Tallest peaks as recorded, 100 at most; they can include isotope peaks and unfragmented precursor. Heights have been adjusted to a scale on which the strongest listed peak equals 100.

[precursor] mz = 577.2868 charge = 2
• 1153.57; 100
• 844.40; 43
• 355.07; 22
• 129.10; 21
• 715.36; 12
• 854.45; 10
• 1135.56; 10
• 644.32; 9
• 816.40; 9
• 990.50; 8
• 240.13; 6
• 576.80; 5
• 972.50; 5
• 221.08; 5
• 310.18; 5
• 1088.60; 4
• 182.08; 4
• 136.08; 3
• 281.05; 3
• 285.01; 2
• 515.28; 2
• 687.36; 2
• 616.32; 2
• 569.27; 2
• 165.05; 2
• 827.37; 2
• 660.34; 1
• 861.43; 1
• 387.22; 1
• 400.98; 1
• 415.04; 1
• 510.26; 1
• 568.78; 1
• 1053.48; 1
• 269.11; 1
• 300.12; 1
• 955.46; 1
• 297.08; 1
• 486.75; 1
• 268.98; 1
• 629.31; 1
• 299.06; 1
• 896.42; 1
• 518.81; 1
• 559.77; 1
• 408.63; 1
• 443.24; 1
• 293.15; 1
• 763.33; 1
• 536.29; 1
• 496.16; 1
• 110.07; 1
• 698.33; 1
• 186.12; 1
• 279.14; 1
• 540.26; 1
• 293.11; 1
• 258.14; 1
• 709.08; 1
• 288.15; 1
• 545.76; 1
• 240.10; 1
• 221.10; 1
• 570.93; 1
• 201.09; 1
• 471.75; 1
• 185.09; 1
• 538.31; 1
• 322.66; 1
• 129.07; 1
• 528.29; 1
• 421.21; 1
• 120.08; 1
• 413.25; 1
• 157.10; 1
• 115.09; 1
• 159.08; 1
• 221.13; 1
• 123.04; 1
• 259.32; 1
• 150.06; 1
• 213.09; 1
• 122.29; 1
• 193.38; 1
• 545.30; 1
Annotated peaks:
y1	182.08
y2	310.18
y4	510.26
b2	288.15
b3	387.22
b4	515.28
b4 2+	258.14
b5	644.32
b5 2+	322.66
b6	715.36
b7	844.40
b8	972.50
b8 2+	486.75
y2-NH3	293.15
y3-H2O	421.21
b6-NH3	698.33
b7-NH3	827.37
b8-NH3	955.46
a5	616.32
a6	687.36
a7	816.40
precursor-NH3 2+	568.78
precursor	1153.57
Imm-Y	136.08
Peptide: RMVQEAEKY, probability 0.99
Matched intensity: 61% | Backbone bonds with an ion: 7 of 8 | Measured neutral mass: 1152.559 Da | Residues whose order the peaks leave open: R1-M2

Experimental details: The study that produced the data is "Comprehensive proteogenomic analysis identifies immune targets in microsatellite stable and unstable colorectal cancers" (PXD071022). Organism of origin: Homo sapiens. Sample details: material: primary tumor tissue (colon); clinical group: colorectal adenocarcinoma; extract: HLA class I peptides (W6/32 immunoprecipitation). Prep note: protease digestion skipped. The instrument was Orbitrap Ascend.